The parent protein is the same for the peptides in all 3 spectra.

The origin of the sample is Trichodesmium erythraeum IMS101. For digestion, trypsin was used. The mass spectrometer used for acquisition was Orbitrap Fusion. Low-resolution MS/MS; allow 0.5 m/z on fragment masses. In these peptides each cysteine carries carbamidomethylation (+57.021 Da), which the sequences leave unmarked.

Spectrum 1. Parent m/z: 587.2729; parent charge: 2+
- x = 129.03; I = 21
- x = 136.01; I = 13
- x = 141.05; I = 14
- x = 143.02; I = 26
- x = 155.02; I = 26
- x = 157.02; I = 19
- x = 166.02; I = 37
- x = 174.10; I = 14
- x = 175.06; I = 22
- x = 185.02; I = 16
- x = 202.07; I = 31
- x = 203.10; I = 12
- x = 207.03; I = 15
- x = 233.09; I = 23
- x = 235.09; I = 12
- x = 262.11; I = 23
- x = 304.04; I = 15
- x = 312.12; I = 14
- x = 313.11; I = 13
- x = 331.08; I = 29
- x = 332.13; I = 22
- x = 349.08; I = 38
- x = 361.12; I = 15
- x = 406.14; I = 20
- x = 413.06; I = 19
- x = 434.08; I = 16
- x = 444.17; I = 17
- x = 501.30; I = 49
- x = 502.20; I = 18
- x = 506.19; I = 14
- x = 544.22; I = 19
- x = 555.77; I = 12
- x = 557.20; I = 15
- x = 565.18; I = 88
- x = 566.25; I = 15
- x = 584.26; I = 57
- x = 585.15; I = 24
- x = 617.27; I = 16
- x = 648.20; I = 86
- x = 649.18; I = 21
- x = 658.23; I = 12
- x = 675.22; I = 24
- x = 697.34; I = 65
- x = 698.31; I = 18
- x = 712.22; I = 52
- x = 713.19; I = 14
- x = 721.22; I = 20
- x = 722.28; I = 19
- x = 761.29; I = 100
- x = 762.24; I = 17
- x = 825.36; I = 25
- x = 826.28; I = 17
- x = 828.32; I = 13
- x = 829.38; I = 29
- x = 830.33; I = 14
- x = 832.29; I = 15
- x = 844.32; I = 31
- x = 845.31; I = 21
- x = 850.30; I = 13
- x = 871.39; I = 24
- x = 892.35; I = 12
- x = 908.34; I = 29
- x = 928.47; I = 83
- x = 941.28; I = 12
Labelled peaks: y5 565.18 | b6-H2O 648.20 | y6 712.22 | b3 349.08 | b2 202.07 | b3-H2O 331.08 | y7 825.36 | y2 262.11 | y1 175.06 | y1-H2O 157.02 | b4-H2O 444.17 | y7 isotope 826.28 | b2-NH3 185.02 | y5 isotope 566.25 | y3 361.12 | a2 174.10 | y6 isotope 713.19
Candidates: {"NSFLM[+15.9949]GM[+15.9949]VSR": "99%"}

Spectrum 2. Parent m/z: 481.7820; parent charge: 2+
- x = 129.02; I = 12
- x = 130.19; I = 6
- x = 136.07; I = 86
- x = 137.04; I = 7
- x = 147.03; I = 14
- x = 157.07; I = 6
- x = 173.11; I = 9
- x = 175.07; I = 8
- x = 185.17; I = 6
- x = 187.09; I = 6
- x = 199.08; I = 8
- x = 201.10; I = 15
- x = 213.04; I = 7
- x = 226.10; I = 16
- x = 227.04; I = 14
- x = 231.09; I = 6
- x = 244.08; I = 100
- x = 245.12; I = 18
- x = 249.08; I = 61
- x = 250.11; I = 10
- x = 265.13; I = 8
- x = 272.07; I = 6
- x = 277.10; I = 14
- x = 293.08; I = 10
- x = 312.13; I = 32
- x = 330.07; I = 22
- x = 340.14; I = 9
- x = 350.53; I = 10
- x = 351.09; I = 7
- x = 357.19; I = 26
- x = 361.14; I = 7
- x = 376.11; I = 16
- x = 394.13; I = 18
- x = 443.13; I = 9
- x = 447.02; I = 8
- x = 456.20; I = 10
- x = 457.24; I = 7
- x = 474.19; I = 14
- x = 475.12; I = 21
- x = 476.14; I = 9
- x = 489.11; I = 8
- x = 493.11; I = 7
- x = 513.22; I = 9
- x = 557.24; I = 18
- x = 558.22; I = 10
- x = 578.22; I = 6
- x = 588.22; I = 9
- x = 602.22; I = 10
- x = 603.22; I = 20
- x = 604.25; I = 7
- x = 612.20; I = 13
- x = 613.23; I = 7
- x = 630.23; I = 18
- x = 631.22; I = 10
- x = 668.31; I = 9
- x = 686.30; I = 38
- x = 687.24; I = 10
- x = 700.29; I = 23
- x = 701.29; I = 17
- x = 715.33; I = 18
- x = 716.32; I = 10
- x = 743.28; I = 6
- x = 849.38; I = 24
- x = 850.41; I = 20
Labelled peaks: y2 244.08 | imm. Y 136.07 | a2 249.08 | y6 686.30 | y3 357.19 | y7 849.38 | y5 557.24 | y2-H2O 226.10 | b2 277.10 | y1 147.03 | y1-H2O 129.02 | y4 456.20 | y6 isotope 687.24 | b5-H2O 588.22 | y6-H2O 668.31 | y3-NH3 340.14 | b4-H2O 489.11 | a5 578.22
Candidates: {"IYETVLPK": "99%"}

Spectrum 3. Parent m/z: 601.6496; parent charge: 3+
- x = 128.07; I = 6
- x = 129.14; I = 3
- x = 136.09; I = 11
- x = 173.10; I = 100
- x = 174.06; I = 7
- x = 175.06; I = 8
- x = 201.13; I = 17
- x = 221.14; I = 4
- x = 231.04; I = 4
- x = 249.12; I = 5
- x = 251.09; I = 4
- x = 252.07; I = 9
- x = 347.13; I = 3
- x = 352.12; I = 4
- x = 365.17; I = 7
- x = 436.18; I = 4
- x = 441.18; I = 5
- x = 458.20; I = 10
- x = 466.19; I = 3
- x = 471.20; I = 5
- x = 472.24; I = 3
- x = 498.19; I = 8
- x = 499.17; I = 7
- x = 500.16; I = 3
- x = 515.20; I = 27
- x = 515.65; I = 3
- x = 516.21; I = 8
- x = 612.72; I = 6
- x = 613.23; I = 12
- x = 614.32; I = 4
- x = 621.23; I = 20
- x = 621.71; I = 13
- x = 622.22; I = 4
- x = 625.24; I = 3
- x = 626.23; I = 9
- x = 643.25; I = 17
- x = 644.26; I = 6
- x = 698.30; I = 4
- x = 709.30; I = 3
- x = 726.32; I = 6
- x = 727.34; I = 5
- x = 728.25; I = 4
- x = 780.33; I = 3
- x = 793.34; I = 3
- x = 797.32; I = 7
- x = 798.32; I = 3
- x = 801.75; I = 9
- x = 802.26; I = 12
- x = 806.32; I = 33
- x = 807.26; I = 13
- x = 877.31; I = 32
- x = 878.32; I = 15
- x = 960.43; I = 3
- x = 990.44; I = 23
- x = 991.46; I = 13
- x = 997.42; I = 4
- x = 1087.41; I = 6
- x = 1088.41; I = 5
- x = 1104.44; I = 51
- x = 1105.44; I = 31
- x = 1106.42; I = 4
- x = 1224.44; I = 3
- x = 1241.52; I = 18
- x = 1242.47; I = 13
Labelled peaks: a2 173.10 | y9 1104.44 | y6 806.32 | y7 877.31 | y9 isotope 1105.44 | y4 515.20 | y8 990.44 | y10(2+) 621.23 | y10 1241.52 | b2 201.13 | y5 643.25 | y7 isotope 878.32 | y6 isotope 807.26 | y8 isotope 991.46 | y10 isotope 1242.47 | y13(2+) 802.26 | imm. Y 136.09 | y3 458.20 | y5-NH3 626.23 | y1 175.06 | y4-NH3 498.19 | y9-NH3 1087.41 | y5 isotope 644.26 | y3-NH3 441.18 | y9-NH3 isotope 1088.41 | b9 997.42 | y5-H2O 625.24
Candidates: {"TVFTIHNLAYQGPWR": "99%"}

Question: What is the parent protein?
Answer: Glycogen synthase (glgA, Q113E3).

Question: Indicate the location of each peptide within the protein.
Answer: IYETVLPK (70-77), TVFTIHNLAYQGPWR (147-161), NSFLMGMVSR (271-280).

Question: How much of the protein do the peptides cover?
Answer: Sequence coverage is 7% (33 of 460 residues).